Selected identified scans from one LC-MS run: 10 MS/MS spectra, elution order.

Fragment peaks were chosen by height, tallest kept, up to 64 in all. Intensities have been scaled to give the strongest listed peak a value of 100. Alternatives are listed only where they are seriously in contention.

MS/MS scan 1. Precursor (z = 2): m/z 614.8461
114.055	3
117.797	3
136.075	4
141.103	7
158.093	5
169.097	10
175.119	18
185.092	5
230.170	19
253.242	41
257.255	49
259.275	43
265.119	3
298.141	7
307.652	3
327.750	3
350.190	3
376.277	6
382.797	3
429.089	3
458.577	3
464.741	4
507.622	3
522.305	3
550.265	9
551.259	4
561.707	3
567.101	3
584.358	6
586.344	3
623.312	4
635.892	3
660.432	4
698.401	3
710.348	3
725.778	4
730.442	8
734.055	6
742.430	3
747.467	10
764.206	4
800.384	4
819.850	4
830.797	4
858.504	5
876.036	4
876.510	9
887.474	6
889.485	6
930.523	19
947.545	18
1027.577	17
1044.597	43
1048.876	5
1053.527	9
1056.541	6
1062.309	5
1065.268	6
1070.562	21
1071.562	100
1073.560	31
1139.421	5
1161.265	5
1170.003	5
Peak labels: 175.119: y1 +R, 660.432: y3 +K(+229.16)Q, 747.467: y4 +S, 876.510: y5 +E, 947.545: y6 +A, 1044.597: y7 +P, 114.055: b1 +(+42.01)-A, 185.092: b2 +A, 158.093: y1-NH3, 730.442: y4-NH3, 858.504: y5-H2O, 930.523: y6-NH3, 1027.577: y7-NH3, 298.141: int. PAE, 742.430: int. PAESK(+229.16), 230.170: intact tag
Interpretation: (+42.01)-AAPAESK(+229.16)QR (confidence 99%)
PTMs: acetylation on the N-terminus and a TMT 6/10/11-plex tag on K7

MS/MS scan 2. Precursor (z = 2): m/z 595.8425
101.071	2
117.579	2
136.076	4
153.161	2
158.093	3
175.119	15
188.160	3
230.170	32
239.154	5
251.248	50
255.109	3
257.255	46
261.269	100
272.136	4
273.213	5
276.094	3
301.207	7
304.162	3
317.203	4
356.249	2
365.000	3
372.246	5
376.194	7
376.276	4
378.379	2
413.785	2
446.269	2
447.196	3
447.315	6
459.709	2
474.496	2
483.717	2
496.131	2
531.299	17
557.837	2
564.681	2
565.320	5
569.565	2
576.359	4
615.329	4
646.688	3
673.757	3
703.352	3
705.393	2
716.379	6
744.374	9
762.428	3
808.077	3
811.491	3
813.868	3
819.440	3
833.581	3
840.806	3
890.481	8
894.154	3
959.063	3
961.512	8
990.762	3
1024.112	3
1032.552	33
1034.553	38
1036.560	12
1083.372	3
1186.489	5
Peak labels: 376.276: y1 +K(+229.16), 447.315: y2 +A, 576.359: y3 +E, 705.393: y4 +E, 819.440: y5 +N, 890.481: y6 +A, 301.207: b1 +(+229.16)-A, 372.246: b2 +A, 615.329: b4 +NE, 744.374: b5 +E, 273.213: a1, 716.379: a5, 230.170: intact tag
Interpretation: (+229.16)-AANEEAK(+229.16) (confidence 90%)
PTMs: a TMT 6/10/11-plex tag on the N-terminus and a TMT 6/10/11-plex tag on K7

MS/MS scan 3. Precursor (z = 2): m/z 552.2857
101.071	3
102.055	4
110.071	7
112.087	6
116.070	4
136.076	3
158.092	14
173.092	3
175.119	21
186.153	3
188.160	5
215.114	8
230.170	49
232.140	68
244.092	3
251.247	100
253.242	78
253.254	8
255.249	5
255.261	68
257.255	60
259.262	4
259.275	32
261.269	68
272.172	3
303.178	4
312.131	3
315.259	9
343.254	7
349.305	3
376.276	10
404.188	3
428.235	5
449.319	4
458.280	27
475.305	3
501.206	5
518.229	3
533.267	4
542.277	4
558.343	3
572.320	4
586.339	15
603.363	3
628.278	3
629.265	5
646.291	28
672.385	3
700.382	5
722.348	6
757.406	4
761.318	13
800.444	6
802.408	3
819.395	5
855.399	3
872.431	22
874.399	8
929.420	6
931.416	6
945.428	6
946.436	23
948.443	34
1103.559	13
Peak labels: 175.119: y1 +R, 232.140: y2 +G, 404.188: y4 +GD, 518.229: y5 +N, 646.291: y6 +Q, 761.318: y7 +D, 343.254: b1 +(+229.16)-L, 458.280: b2 +D, 586.339: b3 +Q, 700.382: b4 +N, 757.406: b5 +G, 872.431: b6 +D, 158.092: y1-NH3, 215.114: y2-NH3, 501.206: y5-NH3, 628.278: y6-H2O, 629.265: y6-NH3, 855.399: b6-NH3, 315.259: a1, 558.343: a3, 672.385: a4, 1103.559: prec, 101.071: imm. Q, 112.087: imm. R-NH3, 230.170: intact tag
Interpretation: (+229.16)-LDQNGDGR (confidence 99%)
PTMs: a TMT 6/10/11-plex tag on the N-terminus

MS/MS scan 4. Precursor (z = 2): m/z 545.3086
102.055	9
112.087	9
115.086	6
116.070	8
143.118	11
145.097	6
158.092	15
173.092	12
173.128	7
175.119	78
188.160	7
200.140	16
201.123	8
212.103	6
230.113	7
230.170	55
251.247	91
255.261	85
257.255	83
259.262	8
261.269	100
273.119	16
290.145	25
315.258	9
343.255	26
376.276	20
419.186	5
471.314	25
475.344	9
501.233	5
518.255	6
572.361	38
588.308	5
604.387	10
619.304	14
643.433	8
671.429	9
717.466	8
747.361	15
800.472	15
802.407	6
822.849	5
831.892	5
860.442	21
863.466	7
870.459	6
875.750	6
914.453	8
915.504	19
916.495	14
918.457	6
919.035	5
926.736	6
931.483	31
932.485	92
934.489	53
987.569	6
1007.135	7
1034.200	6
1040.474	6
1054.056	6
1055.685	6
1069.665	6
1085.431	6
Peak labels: 175.119: y1 +R, 290.145: y2 +D, 419.186: y3 +E, 518.255: y4 +V, 619.304: y5 +T, 747.361: y6 +Q, 343.255: b1 +(+229.16)-L, 471.314: b2 +Q, 572.361: b3 +T, 671.429: b4 +V, 800.472: b5 +E, 915.504: b6 +D, 158.092: y1-NH3, 273.119: y2-NH3, 501.233: y4-NH3, 315.258: a1, 643.433: a4, 102.055: imm. E, 112.087: imm. R-NH3, 230.170: intact tag
Interpretation: (+229.16)-LQTVEDR (confidence 99%)
PTMs: a TMT 6/10/11-plex tag on the N-terminus

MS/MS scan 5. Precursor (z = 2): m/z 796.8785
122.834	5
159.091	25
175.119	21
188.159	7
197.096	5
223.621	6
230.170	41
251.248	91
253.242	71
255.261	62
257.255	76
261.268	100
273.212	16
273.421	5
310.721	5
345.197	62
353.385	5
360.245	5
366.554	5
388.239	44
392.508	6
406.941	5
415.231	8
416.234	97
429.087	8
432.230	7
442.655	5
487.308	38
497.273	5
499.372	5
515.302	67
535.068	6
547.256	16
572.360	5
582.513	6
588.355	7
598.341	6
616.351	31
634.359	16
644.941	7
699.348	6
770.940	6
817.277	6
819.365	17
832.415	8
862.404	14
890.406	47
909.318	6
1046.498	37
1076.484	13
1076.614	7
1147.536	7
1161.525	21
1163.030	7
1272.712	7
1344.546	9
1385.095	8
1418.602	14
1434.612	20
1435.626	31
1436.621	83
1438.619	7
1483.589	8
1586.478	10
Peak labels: 175.119: y1 +R, 1046.498: y10, 1161.525: y11 +D, 432.230: b2 +(+229.16)-SD, 547.256: b3 +D, 819.365: b6 +TNG, 890.406: b7 +A, 1076.484: b8 +W, 862.404: a7, 159.091: imm. W, 230.170: intact tag
Interpretation: (+229.16)-SDDTNGAWAAAER (confidence 90%)
PTMs: a TMT 6/10/11-plex tag on the N-terminus

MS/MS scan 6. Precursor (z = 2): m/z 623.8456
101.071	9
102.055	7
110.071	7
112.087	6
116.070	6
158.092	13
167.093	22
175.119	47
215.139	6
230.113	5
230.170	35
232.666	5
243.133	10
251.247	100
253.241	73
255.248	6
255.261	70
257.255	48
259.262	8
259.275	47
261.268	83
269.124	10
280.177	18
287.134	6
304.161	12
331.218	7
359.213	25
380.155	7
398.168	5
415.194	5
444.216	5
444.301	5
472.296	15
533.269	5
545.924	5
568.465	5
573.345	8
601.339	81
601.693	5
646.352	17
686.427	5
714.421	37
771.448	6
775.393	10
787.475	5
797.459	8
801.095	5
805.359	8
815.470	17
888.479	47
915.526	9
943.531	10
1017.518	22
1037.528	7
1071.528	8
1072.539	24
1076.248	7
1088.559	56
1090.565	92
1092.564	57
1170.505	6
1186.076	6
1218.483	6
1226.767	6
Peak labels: 175.119: y1 +R, 304.161: y2 +E, 533.269: y4 +TQ, 646.352: y5 +L, 775.393: y6 +E, 888.479: y7 +L, 359.213: b1 +(+229.16)-E, 472.296: b2 +L, 601.339: b3 +E, 714.421: b4 +L, 815.470: b5 +T, 943.531: b6 +Q, 158.092: y1-NH3, 287.134: y2-NH3, 415.194: y3-NH3, 797.459: b5-H2O, 331.218: a1, 444.301: a2, 573.345: a3, 686.427: a4, 787.475: a5, 101.071: imm. Q, 102.055: imm. E, 112.087: imm. R-NH3, 230.170: intact tag
Interpretation: (+229.16)-ELELTQER (confidence 99%)
PTMs: a TMT 6/10/11-plex tag on the N-terminus

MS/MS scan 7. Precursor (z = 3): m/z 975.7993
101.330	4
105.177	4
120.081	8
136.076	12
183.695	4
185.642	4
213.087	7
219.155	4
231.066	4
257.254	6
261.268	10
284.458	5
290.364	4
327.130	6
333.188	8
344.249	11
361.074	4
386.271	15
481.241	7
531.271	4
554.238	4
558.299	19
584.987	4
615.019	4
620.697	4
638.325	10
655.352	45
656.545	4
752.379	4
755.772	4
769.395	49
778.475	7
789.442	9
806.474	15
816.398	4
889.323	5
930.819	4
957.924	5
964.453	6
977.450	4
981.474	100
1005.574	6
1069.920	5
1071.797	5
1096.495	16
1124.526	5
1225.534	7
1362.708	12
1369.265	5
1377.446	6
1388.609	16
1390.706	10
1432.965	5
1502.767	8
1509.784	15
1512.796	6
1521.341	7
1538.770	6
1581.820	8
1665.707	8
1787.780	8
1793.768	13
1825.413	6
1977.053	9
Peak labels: 333.188: y3 +TGR, 558.299: y5 +PQ, 655.352: y6 +P, 769.395: y7 +N, 981.474: y9 +PD, 1096.495: y10 +D, 1225.534: y11 +E, 1388.609: y12 +Y, 1793.768: y15 +EEF, 386.271: b1 +(+229.16)-R, 806.474: b5, 1390.706: b10, 638.325: y6-NH3, 964.453: y9-NH3, 789.442: b5-NH3, 778.475: a5, 213.087: int. DP, 327.130: int. PDN, 481.241: int. PPQTG, 120.081: imm. F, 136.076: imm. Y
Interpretation: (+229.16)-RPPPEPTQEEFYEDPDNPPQTGR (confidence 99%)
PTMs: a TMT 6/10/11-plex tag on the N-terminus

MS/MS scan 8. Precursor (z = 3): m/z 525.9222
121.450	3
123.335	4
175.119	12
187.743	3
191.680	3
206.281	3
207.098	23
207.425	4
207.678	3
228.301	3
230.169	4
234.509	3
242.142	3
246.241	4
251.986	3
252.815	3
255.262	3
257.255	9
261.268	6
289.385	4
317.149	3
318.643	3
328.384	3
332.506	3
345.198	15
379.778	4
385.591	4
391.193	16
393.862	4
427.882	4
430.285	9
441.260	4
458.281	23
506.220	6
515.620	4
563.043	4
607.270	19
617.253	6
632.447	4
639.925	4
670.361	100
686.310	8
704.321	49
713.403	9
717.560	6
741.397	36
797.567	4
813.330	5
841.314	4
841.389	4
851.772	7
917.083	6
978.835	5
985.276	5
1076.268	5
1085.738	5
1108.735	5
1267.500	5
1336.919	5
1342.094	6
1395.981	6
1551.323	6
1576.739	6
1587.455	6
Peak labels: 175.119: y1 +R, 391.193: y3 +SE, 506.220: y4 +D, 607.270: y5 +T, 704.321: y6 +P, 345.198: b1 +(+229.16)-D, 458.281: b2 +L, 670.361: b4 +PD, 741.397: b5 +A, 686.310: y6-H2O, 430.285: a2, 713.403: a5, 230.169: intact tag
Interpretation: (+229.16)-DLPDAMPTDSER (confidence 99%)
PTMs: a TMT 6/10/11-plex tag on the N-terminus

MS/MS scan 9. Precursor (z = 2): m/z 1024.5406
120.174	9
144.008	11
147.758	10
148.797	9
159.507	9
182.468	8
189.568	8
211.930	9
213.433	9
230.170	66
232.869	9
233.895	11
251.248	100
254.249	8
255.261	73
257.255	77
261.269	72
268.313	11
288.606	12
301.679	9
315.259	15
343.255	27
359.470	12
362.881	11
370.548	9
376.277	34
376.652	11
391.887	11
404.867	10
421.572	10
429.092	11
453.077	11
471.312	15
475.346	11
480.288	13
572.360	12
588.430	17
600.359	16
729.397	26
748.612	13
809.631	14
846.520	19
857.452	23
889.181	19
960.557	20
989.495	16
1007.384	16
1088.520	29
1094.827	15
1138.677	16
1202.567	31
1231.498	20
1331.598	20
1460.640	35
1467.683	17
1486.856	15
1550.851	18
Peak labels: 376.277: y1 +K(+229.16), 475.346: y2 +V, 588.430: y3 +L, 846.520: y5 +EE, 960.557: y6 +N, 343.255: b1 +(+229.16)-L, 471.312: b2 +Q, 600.359: b3 +E, 729.397: b4 +E, 857.452: b5 +Q, 1088.520: b7 +C(+57.02)A, 1202.567: b8 +N, 1331.598: b9 +E, 1460.640: b10 +E, 315.259: a1, 572.360: a3, 230.170: intact tag
Interpretation: (+229.16)-LQEEQC(+57.02)ANEELVK(+229.16) (confidence 99%)
PTMs: a TMT 6/10/11-plex tag on the N-terminus, carbamidomethylation on C6 and a TMT 6/10/11-plex tag on K13

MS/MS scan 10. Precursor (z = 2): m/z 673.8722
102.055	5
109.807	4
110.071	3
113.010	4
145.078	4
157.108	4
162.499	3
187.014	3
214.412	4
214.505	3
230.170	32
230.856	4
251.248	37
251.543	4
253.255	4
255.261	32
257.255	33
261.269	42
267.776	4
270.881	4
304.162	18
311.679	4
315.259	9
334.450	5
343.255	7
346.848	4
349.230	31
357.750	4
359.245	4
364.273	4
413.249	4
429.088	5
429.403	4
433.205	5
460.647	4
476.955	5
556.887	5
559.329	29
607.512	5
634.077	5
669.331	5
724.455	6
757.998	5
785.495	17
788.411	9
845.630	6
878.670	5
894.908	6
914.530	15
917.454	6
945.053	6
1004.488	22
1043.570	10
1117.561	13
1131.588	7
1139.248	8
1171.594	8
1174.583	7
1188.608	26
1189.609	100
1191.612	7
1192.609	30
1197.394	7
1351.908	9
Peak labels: 304.162: y2 +ER, 433.205: y3 +E, 788.411: y6 +ILE, 917.454: y7 +E, 1004.488: y8 +S, 343.255: b1 +(+229.16)-L, 559.329: b3 +SE, 785.495: b5 +IL, 914.530: b6 +E, 1043.570: b7 +E, 157.108: y1-H2O, 315.259: a1, 102.055: imm. E, 230.170: intact tag
Interpretation: (+229.16)-LSEILEEER (confidence 99%)
PTMs: a TMT 6/10/11-plex tag on the N-terminus

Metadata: Sample origin: Mytilus galloprovincialis. Protease for the digest: trypsin. Instrument used: LTQ Orbitrap Elite.